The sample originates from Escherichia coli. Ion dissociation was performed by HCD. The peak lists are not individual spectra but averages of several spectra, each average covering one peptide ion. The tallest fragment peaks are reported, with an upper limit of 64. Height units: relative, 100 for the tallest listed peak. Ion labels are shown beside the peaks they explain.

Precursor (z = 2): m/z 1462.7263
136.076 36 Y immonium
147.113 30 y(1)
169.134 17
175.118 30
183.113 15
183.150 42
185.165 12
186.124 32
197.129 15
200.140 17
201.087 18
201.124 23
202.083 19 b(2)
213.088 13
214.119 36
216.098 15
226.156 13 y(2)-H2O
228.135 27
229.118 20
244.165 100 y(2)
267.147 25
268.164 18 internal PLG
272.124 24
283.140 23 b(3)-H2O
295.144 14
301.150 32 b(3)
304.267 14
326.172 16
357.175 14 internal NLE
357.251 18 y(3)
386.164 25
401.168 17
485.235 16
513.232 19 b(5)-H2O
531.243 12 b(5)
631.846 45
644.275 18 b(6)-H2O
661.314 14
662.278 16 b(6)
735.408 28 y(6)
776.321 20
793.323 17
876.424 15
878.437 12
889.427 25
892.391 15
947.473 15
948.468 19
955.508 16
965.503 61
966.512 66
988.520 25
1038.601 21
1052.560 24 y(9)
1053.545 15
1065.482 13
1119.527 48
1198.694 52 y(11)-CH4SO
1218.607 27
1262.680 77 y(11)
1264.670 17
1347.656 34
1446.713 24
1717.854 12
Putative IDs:
  NSVETMM[Oxidation]VNLEGVEIPLGM[Oxidation]ISQYLPK - fair
  NSVETMMVNLEGVEIP[Oxidation]LGM[Oxidation]ISQYLPK - speculative
The site of the modification is ambiguous.